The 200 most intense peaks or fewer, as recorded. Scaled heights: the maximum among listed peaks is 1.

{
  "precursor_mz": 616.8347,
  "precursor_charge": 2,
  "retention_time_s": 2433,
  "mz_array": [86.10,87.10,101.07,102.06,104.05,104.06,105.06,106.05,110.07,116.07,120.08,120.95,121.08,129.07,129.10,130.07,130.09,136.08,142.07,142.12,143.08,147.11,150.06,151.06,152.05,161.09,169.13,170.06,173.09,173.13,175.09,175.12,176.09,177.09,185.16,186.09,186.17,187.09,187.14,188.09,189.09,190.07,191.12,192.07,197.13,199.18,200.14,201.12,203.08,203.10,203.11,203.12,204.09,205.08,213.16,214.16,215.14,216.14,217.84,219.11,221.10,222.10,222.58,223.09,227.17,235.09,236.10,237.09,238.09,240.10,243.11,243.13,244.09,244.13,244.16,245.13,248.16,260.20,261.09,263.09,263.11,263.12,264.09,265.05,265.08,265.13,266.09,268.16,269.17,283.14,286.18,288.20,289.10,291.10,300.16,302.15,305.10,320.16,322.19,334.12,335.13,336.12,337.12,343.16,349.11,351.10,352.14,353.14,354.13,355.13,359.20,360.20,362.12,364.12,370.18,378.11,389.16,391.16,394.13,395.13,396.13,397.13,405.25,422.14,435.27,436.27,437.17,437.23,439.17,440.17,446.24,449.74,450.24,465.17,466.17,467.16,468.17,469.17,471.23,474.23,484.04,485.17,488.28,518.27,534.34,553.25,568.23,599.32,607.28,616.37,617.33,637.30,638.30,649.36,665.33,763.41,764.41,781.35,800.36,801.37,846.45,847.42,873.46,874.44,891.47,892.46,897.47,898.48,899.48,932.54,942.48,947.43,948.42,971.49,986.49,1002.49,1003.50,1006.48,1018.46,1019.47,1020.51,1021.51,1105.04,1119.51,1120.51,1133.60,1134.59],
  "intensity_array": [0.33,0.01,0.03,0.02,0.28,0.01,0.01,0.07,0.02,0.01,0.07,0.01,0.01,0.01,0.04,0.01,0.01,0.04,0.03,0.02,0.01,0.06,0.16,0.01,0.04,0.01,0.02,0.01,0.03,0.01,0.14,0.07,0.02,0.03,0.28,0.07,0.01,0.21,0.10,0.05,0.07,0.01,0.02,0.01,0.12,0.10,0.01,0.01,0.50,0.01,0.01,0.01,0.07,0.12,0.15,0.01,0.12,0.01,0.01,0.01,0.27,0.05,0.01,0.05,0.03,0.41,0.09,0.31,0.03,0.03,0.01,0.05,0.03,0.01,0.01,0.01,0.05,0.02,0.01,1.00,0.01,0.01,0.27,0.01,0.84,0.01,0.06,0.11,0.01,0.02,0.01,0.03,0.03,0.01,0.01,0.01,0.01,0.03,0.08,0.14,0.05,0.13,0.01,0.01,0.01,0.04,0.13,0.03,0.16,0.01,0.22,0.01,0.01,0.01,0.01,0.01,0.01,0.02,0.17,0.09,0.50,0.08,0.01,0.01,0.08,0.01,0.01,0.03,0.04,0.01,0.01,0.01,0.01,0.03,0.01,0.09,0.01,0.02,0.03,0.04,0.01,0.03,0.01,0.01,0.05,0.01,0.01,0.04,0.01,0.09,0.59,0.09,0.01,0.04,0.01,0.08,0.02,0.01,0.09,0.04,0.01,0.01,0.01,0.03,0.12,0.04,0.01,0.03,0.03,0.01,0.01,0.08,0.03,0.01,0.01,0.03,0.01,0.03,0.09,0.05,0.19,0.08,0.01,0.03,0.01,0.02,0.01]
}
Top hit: VLEQNDVLFR 0.99
Elemental formula: C55H89N15O17; Calculated monoisotopic mass: 1231.6561 Da; Error: -1.0 ppm; Bond coverage: 9 of 9; Residues whose order the peaks leave open: none
Interpreted peaks:
86.10 → imm L/I
185.16 → a_2
1020.51 → y_8
213.16 → b_2
891.47 → y_7
763.41 → y_6
435.27 → y_3
1021.51 → y_8 M+1
322.19 → y_2
175.12 → y_1
120.08 → imm F
534.34 → y_4
649.36 → y_5
874.44 → y_7-NH3
101.07 → imm Q
437.23 → y_7-H2O^2
764.41 → y_6 M+1
1133.60 → y_9
102.06 → imm E
87.10 → imm L/I M+1
436.27 → y_3 M+1
446.24 → y_7^2
186.17 → a_2 M+1
873.46 → y_7-H2O
121.08 → imm F M+1
214.16 → b_2 M+1

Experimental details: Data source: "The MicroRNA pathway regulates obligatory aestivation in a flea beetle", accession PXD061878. This one is from Psylliodes chrysocephalus. Proteolytic enzyme: trypsin. Fragmentation: HCD; instrument: Q Exactive.